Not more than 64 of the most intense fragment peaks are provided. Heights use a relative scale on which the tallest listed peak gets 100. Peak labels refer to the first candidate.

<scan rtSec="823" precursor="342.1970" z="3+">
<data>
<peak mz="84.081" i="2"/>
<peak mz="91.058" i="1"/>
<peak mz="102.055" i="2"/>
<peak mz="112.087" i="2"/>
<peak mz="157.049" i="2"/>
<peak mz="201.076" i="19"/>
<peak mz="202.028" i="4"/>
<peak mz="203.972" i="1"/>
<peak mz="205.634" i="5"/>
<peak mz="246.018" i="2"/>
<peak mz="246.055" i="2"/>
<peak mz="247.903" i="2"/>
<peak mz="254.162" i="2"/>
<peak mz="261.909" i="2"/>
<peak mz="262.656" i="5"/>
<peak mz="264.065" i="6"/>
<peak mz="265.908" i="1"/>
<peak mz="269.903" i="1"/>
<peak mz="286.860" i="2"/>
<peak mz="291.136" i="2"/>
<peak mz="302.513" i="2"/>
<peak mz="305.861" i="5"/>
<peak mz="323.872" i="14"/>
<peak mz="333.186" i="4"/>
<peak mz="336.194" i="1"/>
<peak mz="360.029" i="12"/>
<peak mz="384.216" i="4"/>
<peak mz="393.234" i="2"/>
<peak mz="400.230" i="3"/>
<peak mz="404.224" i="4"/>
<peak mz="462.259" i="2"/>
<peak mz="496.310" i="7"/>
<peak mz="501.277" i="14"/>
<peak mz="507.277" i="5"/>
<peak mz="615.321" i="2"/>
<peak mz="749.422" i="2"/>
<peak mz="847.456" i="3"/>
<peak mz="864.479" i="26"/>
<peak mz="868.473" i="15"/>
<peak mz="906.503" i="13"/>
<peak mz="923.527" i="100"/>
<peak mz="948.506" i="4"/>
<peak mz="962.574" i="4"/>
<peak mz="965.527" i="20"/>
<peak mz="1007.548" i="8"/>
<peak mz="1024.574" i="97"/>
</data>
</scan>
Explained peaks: [(333.19, "y3 +GRT"), (404.22, "y4 +A"), (501.28, "y5 +P"), (615.32, "y6 +N"), (868.47, "y8 +PR"), (254.16, "b2 +RP"), (205.63, "b3++ +R"), (262.66, "b4++ +N"), (749.42, "b7 +PAG"), (102.06, "y1-H2O"), (393.23, "b3-NH3"), (507.28, "b4-NH3"), (336.19, "precursor-H2O+++"), (1024.57, "precursor"), (112.09, "imm(R-NH3)")]
What it could be:
- RPRNPAGRT [0.90]
Mods: none; Formula: C41H73N19O12; Monoisotopic mass: 1023.5686 Da; Precursor mass error: +0.5 ppm; Matched intensity: 37%; Backbone bonds with an ion: 7 of 8; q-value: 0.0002; Protein match: ADP-ribose pyrophosphatase, mitochondrial (NUDT9, Q9BW91); Species: Homo sapiens; Residues the ladder does not order: R8-T9

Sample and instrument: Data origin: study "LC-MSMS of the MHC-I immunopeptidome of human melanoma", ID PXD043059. Organism(s): Homo sapiens. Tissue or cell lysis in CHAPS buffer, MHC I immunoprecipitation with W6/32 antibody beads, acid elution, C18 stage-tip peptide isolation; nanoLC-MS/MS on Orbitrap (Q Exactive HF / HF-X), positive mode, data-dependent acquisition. Sample conditions: extract: MHC class I immunoprecipitated peptides. Enzyme field: none; sample not digested.